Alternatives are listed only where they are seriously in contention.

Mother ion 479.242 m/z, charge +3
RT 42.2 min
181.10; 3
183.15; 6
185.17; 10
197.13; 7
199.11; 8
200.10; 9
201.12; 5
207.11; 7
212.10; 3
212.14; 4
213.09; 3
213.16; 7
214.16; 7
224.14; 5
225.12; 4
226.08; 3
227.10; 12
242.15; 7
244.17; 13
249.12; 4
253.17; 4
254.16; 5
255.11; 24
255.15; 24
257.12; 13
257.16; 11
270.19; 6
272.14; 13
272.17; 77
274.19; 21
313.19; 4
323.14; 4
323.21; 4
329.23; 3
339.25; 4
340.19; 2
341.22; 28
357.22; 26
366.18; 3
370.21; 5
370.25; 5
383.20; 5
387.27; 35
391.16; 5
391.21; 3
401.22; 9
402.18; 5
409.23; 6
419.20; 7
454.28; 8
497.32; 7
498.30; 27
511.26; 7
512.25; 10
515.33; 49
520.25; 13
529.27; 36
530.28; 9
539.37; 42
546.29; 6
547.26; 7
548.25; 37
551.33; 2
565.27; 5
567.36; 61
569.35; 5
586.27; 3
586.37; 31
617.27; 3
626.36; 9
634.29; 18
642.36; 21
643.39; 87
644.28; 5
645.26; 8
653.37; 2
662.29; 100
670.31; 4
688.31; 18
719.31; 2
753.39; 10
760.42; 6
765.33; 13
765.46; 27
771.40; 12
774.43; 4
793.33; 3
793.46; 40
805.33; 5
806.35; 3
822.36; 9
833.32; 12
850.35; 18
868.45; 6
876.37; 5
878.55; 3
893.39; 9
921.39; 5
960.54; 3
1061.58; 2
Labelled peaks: [(255.11, "b2-NH3"), (257.12, "GAQ internal"), (257.16, "y2-NH3"), (272.14, "b2"), (274.19, "y2"), (313.19, "AQL internal"), (323.14, "b5-NH3²⁺"), (341.22, "QLV internal"), (370.21, "GAQL internal"), (370.25, "y3-NH3"), (387.27, "y3"), (391.16, "FEN internal"), (391.21, "a3"), (402.18, "b3-NH3"), (419.20, "b3"), (497.32, "y4-H2O"), (498.30, "y4-NH3"), (515.33, "y4"), (520.25, "a4"), (548.25, "b4"), (586.37, "y5"), (626.36, "y6-NH3"), (634.29, "a5"), (643.39, "y6"), (644.28, "b5-H2O"), (645.26, "b5-NH3"), (662.29, "b5"), (765.33, "a6"), (774.43, "y7"), (793.33, "b6"), (822.36, "a7"), (833.32, "b7-NH3"), (850.35, "b7"), (893.39, "a8"), (921.39, "b8")]
Peptide: DRFENMGAQLVR
How sure: high
Explained intensity: 49%; Cleavages seen: 9 of 11; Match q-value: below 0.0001; Precursor neutral mass: 1434.704 Da; Stretches of unproven order: D1-R2, V11-R12
Another precursor seems to contribute: SLRPLPELQEPR (3+), giving b2 201.12, y2 272.17, b3 357.22, y3 401.22, b4 454.28, y4 529.27, b5 567.36, y5 642.36, y6 771.40, b7 793.46, y7 868.45

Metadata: Taxonomy: Leishmania mexicana MHOM/GT/2001/U1103. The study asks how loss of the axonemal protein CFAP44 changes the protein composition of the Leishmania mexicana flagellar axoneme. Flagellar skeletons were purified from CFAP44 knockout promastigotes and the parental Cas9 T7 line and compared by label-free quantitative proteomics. Sample details: strain: MHOM/GT/2001/U1103 Cas9 T7; material: flagellar skeletons (axonemes) of promastigotes; genotype: parental (Cas9 T7); extract: detergent- and salt-insoluble flagellar skeleton fraction. Digest: trypsin. Spectra were recorded on Q Exactive using HCD fragmentation.